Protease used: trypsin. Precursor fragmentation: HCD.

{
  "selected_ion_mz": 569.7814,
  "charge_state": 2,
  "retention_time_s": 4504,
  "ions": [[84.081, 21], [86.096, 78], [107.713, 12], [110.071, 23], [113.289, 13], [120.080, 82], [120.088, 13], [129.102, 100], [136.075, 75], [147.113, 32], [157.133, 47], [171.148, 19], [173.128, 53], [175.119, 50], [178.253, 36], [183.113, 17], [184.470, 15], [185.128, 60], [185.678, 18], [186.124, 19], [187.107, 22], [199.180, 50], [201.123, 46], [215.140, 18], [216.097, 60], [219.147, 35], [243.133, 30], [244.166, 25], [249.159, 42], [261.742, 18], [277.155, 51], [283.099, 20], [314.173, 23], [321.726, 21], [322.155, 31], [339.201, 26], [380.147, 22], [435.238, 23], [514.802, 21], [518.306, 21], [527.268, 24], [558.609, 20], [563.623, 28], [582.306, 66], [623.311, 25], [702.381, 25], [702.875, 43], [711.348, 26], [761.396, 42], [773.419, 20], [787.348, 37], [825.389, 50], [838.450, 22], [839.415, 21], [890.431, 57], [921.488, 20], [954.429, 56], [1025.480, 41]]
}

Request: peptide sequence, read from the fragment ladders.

The precursor at m/z 569.7814 with charge 2+ has a neutral mass of 1137.548 Da.

y ladder (C-terminus first), start = water + proton (19.018):
y1 175.119: +156.101 = R
y2 322.155: +147.036 = M(+15.99)
y3 435.238: +113.083 = L/I
y4 582.306: +147.068 = F
y5 711.348: +129.042 = E
y6 825.389: +114.041 = N
y7 954.429: +129.040 = E
y8 1025.480: +71.051 = A
Difference between MH+ and the last y ion: 113.08 = L/I

b series | from N-terminus | start H+ (1.007):
b2 185.128: +184.121 = maybe A + L/I; order not shown
b3 314.173: +129.045 = E

The sequence assigned to this spectrum is LAENEFLM(ox)R, and its computed mass is 1137.549 Da. Telling L from I takes more than these masses.

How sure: 0.99
Peak assignments: 86.096 -> immonium L/I | 120.080 -> immonium F | 157.133 -> a(2)+ | 175.119 -> y(1)+ | 185.128 -> b(2)+ | 314.173 -> b(3)+ | 322.155 -> y(2)+ | 435.238 -> y(3)+ | 518.306 -> y(4)-CH4SO+ | 582.306 -> y(4)+ | 711.348 -> y(5)+ | 761.396 -> y(6)-CH4SO+ | 825.389 -> y(6)+ | 890.431 -> y(7)-CH4SO+ | 954.429 -> y(7)+ | 1025.480 -> y(8)+